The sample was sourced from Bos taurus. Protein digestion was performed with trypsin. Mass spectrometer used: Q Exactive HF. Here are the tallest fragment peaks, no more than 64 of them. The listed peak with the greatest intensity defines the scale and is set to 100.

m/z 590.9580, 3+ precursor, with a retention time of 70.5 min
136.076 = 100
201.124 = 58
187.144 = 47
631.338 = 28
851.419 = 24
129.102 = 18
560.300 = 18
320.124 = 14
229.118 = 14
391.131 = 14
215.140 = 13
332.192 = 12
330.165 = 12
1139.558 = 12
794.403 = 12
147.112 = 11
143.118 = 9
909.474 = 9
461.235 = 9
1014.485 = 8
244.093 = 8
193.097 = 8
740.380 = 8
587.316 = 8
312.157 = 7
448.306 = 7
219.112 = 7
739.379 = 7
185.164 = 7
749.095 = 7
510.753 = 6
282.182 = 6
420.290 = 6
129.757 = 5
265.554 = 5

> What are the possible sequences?
DLTLDQAYGYAVENAK
How sure: 0.99

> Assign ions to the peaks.
y1-18 = 129.102, imm(Y) = 136.076, y1 = 147.112, internal-LT-28 = 187.144, a2 = 201.124, internal-LT = 215.140, b2 = 229.118, internal-DQ = 244.093, b3-18 = 312.157, b3 = 330.165, y3 = 332.192, y4 = 461.235, y5 = 560.300, y6 = 631.338, y7 = 794.403, y8 = 851.419, y9 = 1014.485